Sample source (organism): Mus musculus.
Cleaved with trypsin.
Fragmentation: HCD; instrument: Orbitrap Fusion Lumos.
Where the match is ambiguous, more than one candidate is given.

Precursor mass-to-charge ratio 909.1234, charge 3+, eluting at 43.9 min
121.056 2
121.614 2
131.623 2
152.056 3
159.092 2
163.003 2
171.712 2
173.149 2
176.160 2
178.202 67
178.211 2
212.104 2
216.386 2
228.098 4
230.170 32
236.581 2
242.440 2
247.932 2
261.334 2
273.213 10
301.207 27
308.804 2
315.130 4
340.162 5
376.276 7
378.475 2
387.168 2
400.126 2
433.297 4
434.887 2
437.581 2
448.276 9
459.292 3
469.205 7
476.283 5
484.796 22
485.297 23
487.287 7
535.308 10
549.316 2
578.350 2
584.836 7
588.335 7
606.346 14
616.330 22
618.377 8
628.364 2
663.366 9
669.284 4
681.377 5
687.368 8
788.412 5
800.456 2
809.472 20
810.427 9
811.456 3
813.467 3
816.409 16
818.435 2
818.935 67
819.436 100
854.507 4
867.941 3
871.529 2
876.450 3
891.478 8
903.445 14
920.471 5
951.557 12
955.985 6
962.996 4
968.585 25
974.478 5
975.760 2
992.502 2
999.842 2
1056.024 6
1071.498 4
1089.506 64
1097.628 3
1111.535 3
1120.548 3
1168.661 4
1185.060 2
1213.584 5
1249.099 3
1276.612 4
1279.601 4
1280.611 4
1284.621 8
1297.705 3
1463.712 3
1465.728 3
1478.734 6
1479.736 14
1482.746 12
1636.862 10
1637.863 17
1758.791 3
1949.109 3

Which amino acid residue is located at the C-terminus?
Lysine (K).

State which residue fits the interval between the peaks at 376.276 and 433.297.
Gap of 57.021 observed, consistent with residue mass 57.021 for glycine (G).

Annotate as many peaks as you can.
376.28 [y1 +K[+229.1629]] | 433.30 [y2 +G] | 618.38 [y4 +GQ] | 871.53 [y6 +PR] | 968.59 [y7 +P] | 484.80 [y7^2] | 1097.63 [y8 +E] | 549.32 [y8^2] | 1168.66 [y9 +A] | 584.84 [y9^2] | 1297.71 [y10 +E] | 1636.86 [y14] | 818.94 [y14^2] | 876.45 [y15^2 +D] | 301.21 [b1 +[+229.1629]-A] | 487.29 [b2 +W] | 616.33 [b3 +E] | 687.37 [b4 +A] | 816.41 [b5 +E] | 903.45 [b6 +S] | 974.48 [b7 +A] | 1089.51 [b8 +D] | 854.51 [y6-NH3] | 951.56 [y7-NH3] | 476.28 [y7-NH3^2] | 810.43 [y14-NH3^2] | 867.94 [y15-NH3^2] | 1111.54 [y20-NH3^2] | 1071.50 [b8-H2O] | 273.21 [a1] | 459.29 [a2] | 588.34 [a3] | 788.41 [a5] | 212.10 [int(PGG)] | 315.13 [int(GQE)] | 340.16 [int(PGGQ)] | 387.17 [int(WEA)] | 469.21 [int(PGGQE)] | 159.09 [W immonium] | 230.17 [tag ion] | 485.30 [y7^2 13C] | 819.44 [y14^2 13C] | 1637.86 [y14 13C]

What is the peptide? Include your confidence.
[+229.1629]-AWEAESADPGGQEAEPPRGQGK[+229.1629] (0.99)

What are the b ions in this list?
b1, b2, b3, b4, b5, b6, b7 and b8.